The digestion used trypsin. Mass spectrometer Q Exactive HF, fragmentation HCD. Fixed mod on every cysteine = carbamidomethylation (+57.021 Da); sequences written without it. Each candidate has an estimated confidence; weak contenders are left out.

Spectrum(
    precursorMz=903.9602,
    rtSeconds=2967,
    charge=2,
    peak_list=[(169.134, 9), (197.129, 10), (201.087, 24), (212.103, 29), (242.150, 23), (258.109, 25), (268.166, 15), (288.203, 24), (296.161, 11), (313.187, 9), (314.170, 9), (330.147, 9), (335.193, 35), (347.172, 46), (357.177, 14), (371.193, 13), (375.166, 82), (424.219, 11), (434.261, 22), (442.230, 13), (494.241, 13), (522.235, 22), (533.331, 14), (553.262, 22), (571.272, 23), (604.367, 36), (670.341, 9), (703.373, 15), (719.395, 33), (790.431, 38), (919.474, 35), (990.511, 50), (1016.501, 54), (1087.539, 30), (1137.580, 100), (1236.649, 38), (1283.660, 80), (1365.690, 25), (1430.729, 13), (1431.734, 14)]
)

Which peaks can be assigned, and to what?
{"y3 +STK": 335.193, "y4 +V": 434.261, "y5 +V": 533.331, "y6 +A": 604.367, "y7 +N(deam)": 719.395, "y8 +A": 790.431, "y9 +E": 919.474, "y10 +A": 990.511, "y11 +F": 1137.580, "y12 +V": 1236.649, "y13 +E": 1365.690, "b2 +EA": 201.087, "b3 +L": 314.170, "b4 +Q": 442.230, "b5 +E": 571.272, "b6 +V": 670.341, "b3-H2O": 296.161, "b4-H2O": 424.219, "b5-H2O": 553.262, "LQ internal": 242.150, "QE internal": 258.109, "ALQ internal": 313.187, "QEV internal": 357.177, "LQE internal": 371.193}

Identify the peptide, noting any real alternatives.
#1 EALQEVFAEAN(deam)AVVSTK (99%)

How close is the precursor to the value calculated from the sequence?
Since the calculated m/z is 903.9596, the error works out to +0.6 ppm.

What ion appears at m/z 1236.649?
m/z 1236.649, ion y12, the last 12 residues (VFAEANAVVSTK), charge 1+.